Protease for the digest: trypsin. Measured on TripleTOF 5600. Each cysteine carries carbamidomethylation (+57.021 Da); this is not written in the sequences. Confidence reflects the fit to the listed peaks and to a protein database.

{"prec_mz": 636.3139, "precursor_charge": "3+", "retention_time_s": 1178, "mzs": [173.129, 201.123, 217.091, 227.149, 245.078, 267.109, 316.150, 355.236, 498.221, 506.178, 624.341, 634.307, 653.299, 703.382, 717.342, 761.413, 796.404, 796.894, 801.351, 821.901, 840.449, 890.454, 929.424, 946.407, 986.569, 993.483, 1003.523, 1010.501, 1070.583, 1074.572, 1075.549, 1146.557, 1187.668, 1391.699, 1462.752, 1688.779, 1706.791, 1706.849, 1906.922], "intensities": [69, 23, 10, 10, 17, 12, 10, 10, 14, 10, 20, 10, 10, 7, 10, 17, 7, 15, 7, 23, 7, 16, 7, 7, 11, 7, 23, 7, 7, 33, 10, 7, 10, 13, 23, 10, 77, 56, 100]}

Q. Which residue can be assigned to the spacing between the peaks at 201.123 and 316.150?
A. The step is 115.027; aspartate (D) has residue mass 115.027 and matches it.

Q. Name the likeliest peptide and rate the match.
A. SIDEAM[+15.9949]GLAIEHSYQVK [99%]

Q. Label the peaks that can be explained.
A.
| m/z | ion |
|---|---|
| 173.13 | a2 |
| 201.12 | b2 |
| 245.08 | internal-DE |
| 267.11 | internal-EH |
| 316.15 | b3 |
| 355.24 | internal-GLAI |
| 498.22 | b5-H2O |
| 624.34 | y5 |
| 761.41 | y6 |
| 796.40 | y14²⁺ |
| 890.45 | y7 |
| 1003.52 | y8 |
| 1074.57 | y9 |
| 1146.56 | b11 |
| 1187.67 | y10 |
| 1391.70 | y12 |
| 1462.75 | y13 |
| 1688.78 | y15-H2O |
| 1706.79 | y15 |

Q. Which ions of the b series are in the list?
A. b2, b3 and b11.

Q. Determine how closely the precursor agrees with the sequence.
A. +3.0 ppm, based on a calculated m/z of 636.3120.